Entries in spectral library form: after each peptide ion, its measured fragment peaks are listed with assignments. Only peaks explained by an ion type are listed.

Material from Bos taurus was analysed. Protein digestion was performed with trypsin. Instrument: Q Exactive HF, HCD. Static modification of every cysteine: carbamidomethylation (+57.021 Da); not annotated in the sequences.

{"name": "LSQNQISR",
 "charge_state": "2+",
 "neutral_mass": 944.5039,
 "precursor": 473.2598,
 "masses": [173.129,175.119,183.113,201.123,262.151,364.195,375.231,503.292,617.335,728.373,745.390,832.426],
 "heights": [0.25,0.58,1.00,0.85,0.23,0.14,0.22,0.17,0.52,0.14,0.40,0.59],
 "annotation": ["a2","y1","b2-H2O","b2","y2","y6-H2O 2+","y3","y4","y5","y6-NH3","y6","y7"]}
Confidence in the match: 99%

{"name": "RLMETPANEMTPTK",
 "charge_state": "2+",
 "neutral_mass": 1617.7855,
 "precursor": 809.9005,
 "masses": [129.102,147.113,171.112,199.108,248.161,327.200,345.213,446.261,530.272,631.321,782.393,799.409,800.891,801.393,913.464,1042.496,1173.531,1200.565,1246.586,1256.576,1257.580,1274.581],
 "heights": [0.52,0.31,0.13,0.16,0.18,0.12,1.00,0.16,0.12,0.19,0.13,0.11,0.22,0.28,0.18,0.40,0.22,0.59,0.43,0.16,0.16,0.70],
 "annotation": ["y1-H2O","y1","internal TP-CO","internal TP","y2","y3-H2O","y3","y4","b4","b5","b7-NH3","b7","p-H2O 2+","p-NH3 2+","b8","b9","b10","y11-H2O","a11","b11-H2O","b11-NH3","b11"]}
Confidence in the match: 99%